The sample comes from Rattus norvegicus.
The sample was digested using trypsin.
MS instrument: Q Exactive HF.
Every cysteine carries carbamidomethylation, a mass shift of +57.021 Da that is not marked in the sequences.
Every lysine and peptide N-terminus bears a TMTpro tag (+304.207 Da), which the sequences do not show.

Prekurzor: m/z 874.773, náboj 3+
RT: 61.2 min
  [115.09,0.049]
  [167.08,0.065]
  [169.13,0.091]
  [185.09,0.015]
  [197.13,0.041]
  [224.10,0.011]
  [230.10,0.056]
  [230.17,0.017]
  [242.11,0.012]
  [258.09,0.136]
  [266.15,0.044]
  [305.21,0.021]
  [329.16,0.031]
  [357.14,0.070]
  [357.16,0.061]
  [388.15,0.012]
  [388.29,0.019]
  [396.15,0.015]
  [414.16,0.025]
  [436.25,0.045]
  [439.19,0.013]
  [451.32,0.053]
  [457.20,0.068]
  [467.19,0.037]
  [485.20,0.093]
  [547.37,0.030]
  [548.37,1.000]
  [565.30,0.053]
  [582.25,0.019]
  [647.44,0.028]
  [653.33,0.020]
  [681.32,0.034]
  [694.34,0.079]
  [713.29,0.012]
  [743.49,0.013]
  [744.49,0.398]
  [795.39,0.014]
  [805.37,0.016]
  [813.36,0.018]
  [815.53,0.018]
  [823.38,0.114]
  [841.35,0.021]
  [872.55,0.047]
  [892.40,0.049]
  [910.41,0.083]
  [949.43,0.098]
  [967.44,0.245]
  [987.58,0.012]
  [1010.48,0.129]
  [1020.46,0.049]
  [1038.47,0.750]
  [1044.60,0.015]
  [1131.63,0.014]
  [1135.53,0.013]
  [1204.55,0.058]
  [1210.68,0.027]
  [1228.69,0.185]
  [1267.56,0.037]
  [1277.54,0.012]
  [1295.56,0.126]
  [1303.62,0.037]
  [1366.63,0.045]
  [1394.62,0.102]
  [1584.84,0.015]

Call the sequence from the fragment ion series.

At charge 3+, a precursor m/z of 874.773 gives a neutral mass of 2621.297 Da.

y series | from C-terminus | start H2O + H+ (19.018):
y1 451.32: +432.30 = K(+304.21)
y2 548.37: +97.05 = P
y3 647.44: +99.07 = V
y4 744.49: +97.05 = P
y5 815.53: +71.04 = A
y6 872.55: +57.02 = G
y7 987.58: +115.03 = perhaps D
y8 1044.60: +57.02 = G
y9 1131.63: +87.03 = S
y10 1228.69: +97.06 = P
y 1584.84: +356.15 = an open gap
Mass difference, last y ion to MH+: 1037.46 = an open gap

Stepping through the b ions from the N-terminus, beginning from a proton (1.007):
b1 436.25: +435.24 = M with the terminal +304.21
b2 565.30: +129.05 = E
b3 694.34: +129.04 = E
b4 823.38: +129.04 = E
b5 910.41: +87.03 = S
b6 967.44: +57.03 = G
b7 1038.47: +71.03 = A
b8 1135.53: +97.06 = P
b9 1295.56: +160.03 = C(+57.02)
b10 1394.62: +99.06 = V

These singly charged ions give only part of the sequence: MEEESGAPCVPSG[115.03 Da]GAPVPK.

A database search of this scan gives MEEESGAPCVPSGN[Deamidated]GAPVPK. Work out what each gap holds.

N[Deamidated] weighs 115.027, for the gap of 115.03.
Its calculated mass is 2621.296 Da, and the precursor gives 2621.297.

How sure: secure, 99%
Matched peaks: 167.08 [int(PS-H2O)] | 169.13 [int(VP-CO)] | 185.09 [int(PS)] | 197.13 [int(VP)] | 224.10 [int(PSG-H2O)] | 230.10 [int(PC-CO)] | 242.11 [int(PSG)] | 258.09 [int(PC)] | 305.21 [cleaved tag] | 357.14 [int(PSGN[Deamidated])] | 357.16 [int(PCV)] | 414.16 [int(PSGN[Deamidated]G)] | 436.25 [b1] | 451.32 [y1] | 485.20 [int(PSGN[Deamidated]GA)] | 548.37 [y2] | 565.30 [b2] | 647.44 [y3] | 694.34 [b3] | 744.49 [y4] | 795.39 [a4] | 805.37 [b4-H2O] | 815.53 [y5] | 823.38 [b4] | 872.55 [y6] | 892.40 [b5-H2O] | 910.41 [b5] | 949.43 [b6-H2O] | 967.44 [b6] | 987.58 [y7] | 1010.48 [a7] | 1020.46 [b7-H2O] | 1038.47 [b7] | 1044.60 [y8] | 1131.63 [y9] | 1135.53 [b8] | 1210.68 [y10-H2O] | 1228.69 [y10] | 1267.56 [a9] | 1277.54 [b9-H2O] | 1295.56 [b9] | 1366.63 [a10] | 1394.62 [b10] | 1584.84 [y13]